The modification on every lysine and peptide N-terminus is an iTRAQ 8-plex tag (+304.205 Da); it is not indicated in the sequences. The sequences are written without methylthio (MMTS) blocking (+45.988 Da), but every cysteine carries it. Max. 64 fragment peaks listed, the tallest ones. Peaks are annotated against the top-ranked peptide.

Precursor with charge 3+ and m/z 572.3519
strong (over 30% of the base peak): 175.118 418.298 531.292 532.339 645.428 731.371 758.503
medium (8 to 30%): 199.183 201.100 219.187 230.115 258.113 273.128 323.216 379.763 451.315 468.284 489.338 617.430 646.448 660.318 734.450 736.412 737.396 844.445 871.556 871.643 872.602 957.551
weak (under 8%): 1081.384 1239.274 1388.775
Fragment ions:
175.118 → y1 +R
531.292 → y5
731.371 → y7 +AE
844.445 → y8 +I
957.551 → y9 +I
418.298 → b1 +L
532.339 → b2 +N
645.428 → b3 +I
758.503 → b4 +I
617.430 → a3
Possible sequences:
1) LNIIIIAEGAIDR (confidence 0.99)
Modified residues: only the fixed ones
Calculated mass: 1714.0296 Da
Error: +2.5 ppm
Matched intensity: 64%
Cleavages seen: 8 of 12
Protein: ATP-dependent 6-phosphofructokinase, liver type (PFKL, P17858)
Residues the ladder does not order: A7-E8, G9-D12

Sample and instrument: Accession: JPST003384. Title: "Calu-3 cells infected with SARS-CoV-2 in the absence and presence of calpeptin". The sample derives from Homo sapiens. Experimental condition: strain: Calu-3; material: cells. Proteolysis was carried out with trypsin. Instrument of acquisition: TripleTOF 5600.